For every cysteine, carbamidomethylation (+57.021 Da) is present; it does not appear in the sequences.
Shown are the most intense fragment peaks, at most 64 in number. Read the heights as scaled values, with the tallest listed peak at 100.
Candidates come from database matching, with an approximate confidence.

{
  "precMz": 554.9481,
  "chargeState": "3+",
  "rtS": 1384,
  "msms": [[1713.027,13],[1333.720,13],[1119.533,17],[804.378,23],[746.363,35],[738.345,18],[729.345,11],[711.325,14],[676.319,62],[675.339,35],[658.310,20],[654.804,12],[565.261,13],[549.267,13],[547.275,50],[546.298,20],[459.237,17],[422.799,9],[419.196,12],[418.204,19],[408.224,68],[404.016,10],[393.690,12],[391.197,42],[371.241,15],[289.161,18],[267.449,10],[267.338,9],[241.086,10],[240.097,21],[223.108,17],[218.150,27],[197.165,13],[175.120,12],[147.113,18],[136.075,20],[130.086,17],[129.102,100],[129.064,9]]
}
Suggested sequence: KLNSTSDIEEKENR, probability 0.99
PTMs: none; Elemental formula: C67H115N21O28; Calculated mass: 1661.8220 Da; Intensity explained: 30%; Bond coverage: 9 of 13; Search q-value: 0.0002; Species: Homo sapiens; Stretches of unproven order: K1-L2, N3-T5, S6-D7
Peaks accounted for:
175.12 y1
289.16 y2
418.20 y3
546.30 y4
675.34 y5
804.38 y6
459.24 y7++
1119.53 y9
711.33 y12++
746.36 b7
658.31 y5-NH3
393.69 y6-H2O++
729.35 b7-NH3
549.27 precursor-NH3+++

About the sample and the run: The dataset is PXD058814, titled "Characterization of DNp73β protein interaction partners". The material is from Homo sapiens. Recorded for this sample: strain: Saos-2; material: cells; extract: co-immunoprecipitate. Cleavage enzyme: trypsin. Setup: Q Exactive HF, HCD.